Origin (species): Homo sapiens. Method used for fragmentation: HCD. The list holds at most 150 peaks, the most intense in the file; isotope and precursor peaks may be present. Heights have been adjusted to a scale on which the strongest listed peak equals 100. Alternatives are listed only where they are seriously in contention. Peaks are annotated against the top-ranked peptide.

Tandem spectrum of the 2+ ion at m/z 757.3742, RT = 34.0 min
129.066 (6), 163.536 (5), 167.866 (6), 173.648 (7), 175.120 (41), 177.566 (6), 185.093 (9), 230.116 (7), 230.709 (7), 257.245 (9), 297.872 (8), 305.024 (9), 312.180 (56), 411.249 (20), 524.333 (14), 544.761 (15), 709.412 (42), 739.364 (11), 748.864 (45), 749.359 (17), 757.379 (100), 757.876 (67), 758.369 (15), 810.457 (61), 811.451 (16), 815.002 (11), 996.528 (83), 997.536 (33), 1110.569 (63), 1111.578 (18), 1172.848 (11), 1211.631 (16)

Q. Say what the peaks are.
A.
175.120,y(1) +R
312.180,y(2) +H
411.249,y(3) +V
524.333,y(4) +L
709.412,y(6) +GQ
810.457,y(7) +T
996.528,y(9) +GE
1110.569,y(10) +N
1211.631,y(11) +T
748.864,parent-NH3(2+)
757.379,parent(2+)
230.116,QT internal
749.359,parent-NH3(2+) 13C
757.876,parent(2+) 13C
997.536,y(9) 13C
1111.578,y(10) 13C

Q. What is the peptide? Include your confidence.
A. SSQTNGETGQLVHR
Estimated probability: 0.99

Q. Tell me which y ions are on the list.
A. y1, y2, y3, y4, y6, y7, y9, y10 and y11.

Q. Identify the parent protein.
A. Glycophorin-B (GYPB, P06028), residues 41 to 54.